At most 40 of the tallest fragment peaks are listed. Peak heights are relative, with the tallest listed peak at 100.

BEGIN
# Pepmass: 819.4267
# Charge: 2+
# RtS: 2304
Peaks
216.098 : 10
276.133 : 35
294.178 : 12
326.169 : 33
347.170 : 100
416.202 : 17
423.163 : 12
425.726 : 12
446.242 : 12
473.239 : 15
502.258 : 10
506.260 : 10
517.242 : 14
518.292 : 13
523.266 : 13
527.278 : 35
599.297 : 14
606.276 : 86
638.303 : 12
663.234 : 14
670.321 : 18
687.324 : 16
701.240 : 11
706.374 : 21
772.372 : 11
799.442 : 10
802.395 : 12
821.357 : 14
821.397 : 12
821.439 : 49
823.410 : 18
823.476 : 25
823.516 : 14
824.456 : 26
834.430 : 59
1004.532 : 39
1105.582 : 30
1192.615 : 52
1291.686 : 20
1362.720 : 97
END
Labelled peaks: b2 (276.133); b3 (347.170); b4 (446.242); y4 (518.292); y6 (706.374); y7 (834.430); y9 (1004.532); y10 (1105.582); y11 (1192.615); y12 (1291.686); y13 (1362.720)
Interpretation: FQAVSTGIQTSETLR [0.99]
Formula: C70H116N20O25; Monoisotopic mass: 1636.8420 Da; Explained intensity: 46%; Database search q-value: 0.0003; Protein match: Knl1 C-terminal RWD domain-containing protein (C24_LOCUS7345, A0A5S9WX27); Observed mass: 1636.839 Da; Stretches of unproven order: F1-Q2, G7-I8, T10-S11, E12-R15

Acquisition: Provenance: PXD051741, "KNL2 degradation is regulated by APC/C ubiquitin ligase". organism=Arabidopsis thaliana. Sample conditions: extract: IgG bead affinity purification, in-gel tryptic digest. Proteins were digested with trypsin. Instrument used: maXis.